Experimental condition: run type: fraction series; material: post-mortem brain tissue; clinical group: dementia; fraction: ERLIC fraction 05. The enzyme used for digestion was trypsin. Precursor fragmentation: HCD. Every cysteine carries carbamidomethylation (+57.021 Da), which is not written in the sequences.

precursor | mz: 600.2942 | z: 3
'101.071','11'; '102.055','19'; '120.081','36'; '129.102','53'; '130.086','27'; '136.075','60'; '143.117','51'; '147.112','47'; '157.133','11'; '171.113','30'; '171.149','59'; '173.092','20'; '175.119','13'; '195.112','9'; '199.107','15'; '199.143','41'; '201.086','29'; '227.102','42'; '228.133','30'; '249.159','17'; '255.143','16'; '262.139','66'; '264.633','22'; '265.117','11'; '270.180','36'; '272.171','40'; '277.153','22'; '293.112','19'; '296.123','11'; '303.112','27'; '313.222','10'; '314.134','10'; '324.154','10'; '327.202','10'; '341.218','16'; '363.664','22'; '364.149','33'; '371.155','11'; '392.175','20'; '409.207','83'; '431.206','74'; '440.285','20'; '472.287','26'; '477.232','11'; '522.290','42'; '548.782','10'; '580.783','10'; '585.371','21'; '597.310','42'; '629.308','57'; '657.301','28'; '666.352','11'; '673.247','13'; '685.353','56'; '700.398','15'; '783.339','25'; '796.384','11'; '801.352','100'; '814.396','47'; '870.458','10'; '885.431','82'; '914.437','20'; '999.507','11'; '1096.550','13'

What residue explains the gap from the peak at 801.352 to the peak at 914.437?
Observed difference: 113.085. Matching residue: leucine or isoleucine (L/I). Residue mass: 113.084.

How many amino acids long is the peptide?
The peptide has 16 residues.

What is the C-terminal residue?
Lysine, written K.

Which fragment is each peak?
147.112  y1
262.139  y2
409.207  y3
522.290  y4
685.353  y5
814.396  y6
885.431  y7
431.206  b4
264.633  b5++
657.301  b6
801.352  b8
914.437  b9
129.102  y1-H2O
130.086  y1-NH3
796.384  y6-H2O
363.664  b7-H2O++
783.339  b8-H2O
629.308  a6
143.117  int. GL-CO
171.113  int. GL
173.092  int. AE-CO
199.107  int. PE-CO
201.086  int. AE
227.102  int. PE
249.159  int. YL-CO
265.117  int. EY-CO
277.153  int. YL
293.112  int. EY
296.123  int. PES-H2O
314.134  int. PES
364.149  int. AEY
371.155  int. PESG
477.232  int. LAEY
102.055  immonium E
120.081  immonium F
136.075  immonium Y

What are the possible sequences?
(+43.01)-KMGAPESGLAEYLFDK (prob. 0.99)